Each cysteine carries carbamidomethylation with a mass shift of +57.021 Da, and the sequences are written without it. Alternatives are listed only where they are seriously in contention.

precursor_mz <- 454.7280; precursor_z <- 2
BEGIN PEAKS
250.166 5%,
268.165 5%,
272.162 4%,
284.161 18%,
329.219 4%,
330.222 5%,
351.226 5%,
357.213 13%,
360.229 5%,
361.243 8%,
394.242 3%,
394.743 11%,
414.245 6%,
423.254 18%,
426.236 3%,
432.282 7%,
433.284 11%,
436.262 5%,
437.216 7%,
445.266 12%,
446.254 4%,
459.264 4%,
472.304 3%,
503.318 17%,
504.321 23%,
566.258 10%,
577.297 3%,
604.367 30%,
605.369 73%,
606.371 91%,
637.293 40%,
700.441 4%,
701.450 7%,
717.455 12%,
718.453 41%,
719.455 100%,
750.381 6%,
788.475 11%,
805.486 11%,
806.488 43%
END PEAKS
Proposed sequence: TGIAEFDR 90%
Molecular formula: C39H61N11O14 | Calculated monoisotopic mass: 907.4399 Da | Precursor mass error: +1.7 ppm | Explained intensity: 10% | Bonds covered: 4 of 7 | Protein: DNA repair protein RadA (radA, Q1DCW0) | Position in protein: 73-80 | Observed mass: 907.441 Da
Fragment ions:
ion	m/z
y3	437.216
y4	566.258
y5	637.293
y6	750.381
b3	272.162
Likely co-fragmented peptide: TSLTAAITK [z=2] - y3 361.243, y4 432.282, y5 503.318, y6 604.367, y7 717.455

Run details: Species: Myxococcus xanthus DK 1622. Recorded for this sample: strain: DK1622 background; material: cells. The proteins underwent trypsin digestion. Fragment spectra were generated by HCD and measured on Orbitrap Exploris 480.